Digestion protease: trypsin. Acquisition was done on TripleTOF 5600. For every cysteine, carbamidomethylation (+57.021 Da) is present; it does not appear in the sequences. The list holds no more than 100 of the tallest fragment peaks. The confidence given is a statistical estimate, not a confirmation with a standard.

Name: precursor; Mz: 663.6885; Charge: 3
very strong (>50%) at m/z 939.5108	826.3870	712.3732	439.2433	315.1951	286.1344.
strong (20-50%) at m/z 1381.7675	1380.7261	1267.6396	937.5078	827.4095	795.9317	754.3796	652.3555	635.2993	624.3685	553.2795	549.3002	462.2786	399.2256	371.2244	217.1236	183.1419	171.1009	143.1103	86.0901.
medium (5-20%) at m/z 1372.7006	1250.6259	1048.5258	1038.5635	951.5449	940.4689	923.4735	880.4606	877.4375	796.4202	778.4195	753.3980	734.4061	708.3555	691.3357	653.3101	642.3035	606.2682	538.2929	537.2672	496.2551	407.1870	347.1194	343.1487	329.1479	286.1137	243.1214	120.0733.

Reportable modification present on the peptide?
None to report.

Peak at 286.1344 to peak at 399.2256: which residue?
Here the gap is 113.0912, a match for leucine or isoleucine (L/I) with its residue mass of 113.0841.

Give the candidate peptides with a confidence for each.
GLDIPLLDNVINYSFPAK, secure, 99%

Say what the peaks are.
y8 at 939.51, y6 at 712.37, b3 at 286.13, y14++ at 795.93, y11 at 1267.64, b4 at 399.23, y4 at 462.28, y12 at 1380.73, y5 at 549.30, y9 at 1038.56, int(DNV) at 329.15, y11-NH3 at 1250.63

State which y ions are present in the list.
y4, y5, y6, y8, y9, y11, y12 and y14.

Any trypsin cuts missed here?
None were missed.

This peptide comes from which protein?
ATP-dependent RNA helicase DDX54 (DDX54, Q8TDD1), residues 401 to 418.

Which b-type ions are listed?
b3 and b4.